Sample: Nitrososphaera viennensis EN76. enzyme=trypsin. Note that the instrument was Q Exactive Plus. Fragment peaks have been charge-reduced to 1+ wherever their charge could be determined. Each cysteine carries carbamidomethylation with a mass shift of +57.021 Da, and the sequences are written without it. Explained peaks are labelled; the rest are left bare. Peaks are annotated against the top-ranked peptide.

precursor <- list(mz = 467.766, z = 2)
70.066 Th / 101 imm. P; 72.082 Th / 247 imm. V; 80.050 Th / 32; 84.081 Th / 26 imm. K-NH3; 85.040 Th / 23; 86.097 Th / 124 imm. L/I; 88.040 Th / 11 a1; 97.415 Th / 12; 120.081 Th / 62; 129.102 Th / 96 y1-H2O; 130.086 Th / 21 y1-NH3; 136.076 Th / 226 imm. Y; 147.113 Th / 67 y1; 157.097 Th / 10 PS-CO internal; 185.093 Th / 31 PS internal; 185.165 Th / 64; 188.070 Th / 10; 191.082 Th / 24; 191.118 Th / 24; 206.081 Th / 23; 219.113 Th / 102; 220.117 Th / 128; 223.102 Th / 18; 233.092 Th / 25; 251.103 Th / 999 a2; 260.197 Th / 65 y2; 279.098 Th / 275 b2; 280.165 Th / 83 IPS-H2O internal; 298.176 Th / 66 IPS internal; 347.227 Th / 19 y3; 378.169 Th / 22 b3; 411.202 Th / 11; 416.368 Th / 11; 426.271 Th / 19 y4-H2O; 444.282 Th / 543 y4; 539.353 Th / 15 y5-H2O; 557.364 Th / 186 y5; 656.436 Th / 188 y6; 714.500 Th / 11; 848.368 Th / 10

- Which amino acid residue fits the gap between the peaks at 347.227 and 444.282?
  Gap of 97.055 observed, consistent with residue mass 97.053 for proline (P).

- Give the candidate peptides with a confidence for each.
  DYVIPSIK
Probability correct: 99%